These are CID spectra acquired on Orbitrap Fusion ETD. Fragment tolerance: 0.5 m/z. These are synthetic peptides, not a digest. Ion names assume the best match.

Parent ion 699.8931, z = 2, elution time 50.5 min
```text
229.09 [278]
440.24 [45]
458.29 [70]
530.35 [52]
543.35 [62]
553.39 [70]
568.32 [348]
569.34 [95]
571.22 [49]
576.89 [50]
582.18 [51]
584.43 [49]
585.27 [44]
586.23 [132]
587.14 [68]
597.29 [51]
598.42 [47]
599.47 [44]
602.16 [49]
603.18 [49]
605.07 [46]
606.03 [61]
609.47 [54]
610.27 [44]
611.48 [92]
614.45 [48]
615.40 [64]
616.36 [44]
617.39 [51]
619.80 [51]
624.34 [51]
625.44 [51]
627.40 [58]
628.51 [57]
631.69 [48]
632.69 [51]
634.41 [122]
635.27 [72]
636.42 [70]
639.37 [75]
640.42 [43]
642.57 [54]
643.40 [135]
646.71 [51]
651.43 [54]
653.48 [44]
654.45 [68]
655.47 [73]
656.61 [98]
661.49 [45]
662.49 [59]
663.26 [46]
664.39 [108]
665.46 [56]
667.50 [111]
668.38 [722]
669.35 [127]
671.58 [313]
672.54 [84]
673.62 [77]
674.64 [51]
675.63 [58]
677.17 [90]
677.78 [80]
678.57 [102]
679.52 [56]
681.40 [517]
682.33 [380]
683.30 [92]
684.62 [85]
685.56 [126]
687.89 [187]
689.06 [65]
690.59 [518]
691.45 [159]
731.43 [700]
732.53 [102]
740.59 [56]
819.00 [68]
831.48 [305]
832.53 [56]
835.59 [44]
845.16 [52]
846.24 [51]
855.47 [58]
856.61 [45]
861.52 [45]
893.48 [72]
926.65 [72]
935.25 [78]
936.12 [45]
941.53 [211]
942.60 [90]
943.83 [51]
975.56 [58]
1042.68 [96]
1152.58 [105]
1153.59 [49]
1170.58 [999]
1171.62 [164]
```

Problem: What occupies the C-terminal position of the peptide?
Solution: Leucine or isoleucine, i.e. L/I.

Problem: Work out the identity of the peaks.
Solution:
ion	m/z
y2	229.09
y4-H2O	440.24
y4	458.29
y5-H2O	553.39
b5	568.32
b5 isotope	569.34
b11(2+)	634.41
y6	668.38
y6 isotope	669.35
y11(2+)	671.58
parent-H2O(2+)	690.59
b6	731.43
b6 isotope	732.53
y7	831.48
y7 isotope	832.53
b8	941.53
b8 isotope	942.60
b9	1042.68
b10-H2O	1152.58
b10	1170.58
b10 isotope	1171.62

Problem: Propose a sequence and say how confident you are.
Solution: GHFLLYPITQPL (near certain)